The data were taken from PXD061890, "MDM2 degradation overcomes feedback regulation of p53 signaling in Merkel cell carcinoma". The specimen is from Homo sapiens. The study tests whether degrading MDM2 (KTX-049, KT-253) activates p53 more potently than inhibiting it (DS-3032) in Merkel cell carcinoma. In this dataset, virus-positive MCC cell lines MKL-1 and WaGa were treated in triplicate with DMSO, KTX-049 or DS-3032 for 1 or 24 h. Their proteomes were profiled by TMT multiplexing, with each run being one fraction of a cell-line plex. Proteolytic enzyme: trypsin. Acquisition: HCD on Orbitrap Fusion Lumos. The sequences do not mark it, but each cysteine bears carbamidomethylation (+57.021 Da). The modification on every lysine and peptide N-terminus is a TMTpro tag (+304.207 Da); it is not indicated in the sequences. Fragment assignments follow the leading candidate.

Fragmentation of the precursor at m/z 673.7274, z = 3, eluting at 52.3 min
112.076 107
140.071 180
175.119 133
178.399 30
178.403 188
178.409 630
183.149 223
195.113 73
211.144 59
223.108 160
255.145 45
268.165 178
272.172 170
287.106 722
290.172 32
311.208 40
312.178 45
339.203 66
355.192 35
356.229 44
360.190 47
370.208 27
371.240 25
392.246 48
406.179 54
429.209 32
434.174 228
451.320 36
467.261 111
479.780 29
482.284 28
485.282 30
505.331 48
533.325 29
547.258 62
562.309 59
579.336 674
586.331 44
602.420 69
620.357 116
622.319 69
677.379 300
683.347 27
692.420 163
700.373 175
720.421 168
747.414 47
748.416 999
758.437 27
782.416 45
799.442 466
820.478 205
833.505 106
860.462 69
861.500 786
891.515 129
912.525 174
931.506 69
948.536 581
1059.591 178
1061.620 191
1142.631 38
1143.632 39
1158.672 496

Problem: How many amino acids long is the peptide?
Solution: 17 residues.

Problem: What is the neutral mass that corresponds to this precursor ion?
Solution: Computed: 2018.160 Da. Method: (m/z − 1.00728) × 3.

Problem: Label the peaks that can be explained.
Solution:
| m/z | ion |
|---|---|
| 175.12 | y1 |
| 183.15 | internal-LP-CO |
| 211.14 | internal-LP |
| 268.17 | internal-PLG |
| 290.17 | y5++ |
| 312.18 | y2 |
| 339.20 | internal-QIP |
| 370.21 | internal-LGAQ |
| 392.25 | b1 |
| 467.26 | internal-PLGAQ |
| 482.28 | y4 |
| 505.33 | b2 |
| 562.31 | y5-NH3 |
| 579.34 | y5 |
| 620.36 | b3 |
| 677.38 | b4 |
| 692.42 | y6 |
| 720.42 | a5 |
| 748.42 | b5 |
| 820.48 | y7 |
| 833.51 | a6 |
| 861.50 | b6 |
| 891.52 | y8 |
| 931.51 | y9-NH3 |
| 948.54 | y9 |
| 1061.62 | y10 |
| 1158.67 | y11 |

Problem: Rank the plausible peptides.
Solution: SLDGALPLGAQIPAVHR (secure)

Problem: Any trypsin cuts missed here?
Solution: None present.

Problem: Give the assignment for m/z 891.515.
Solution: m/z 891.515: y8, the last 8 residues (AQIPAVHR), charge 1+.

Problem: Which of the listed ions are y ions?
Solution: y1, y2, y4, y5, y6, y7, y8, y9, y10 and y11.

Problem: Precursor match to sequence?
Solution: That is an error of +0.3 ppm, since the calculated m/z is 673.7272.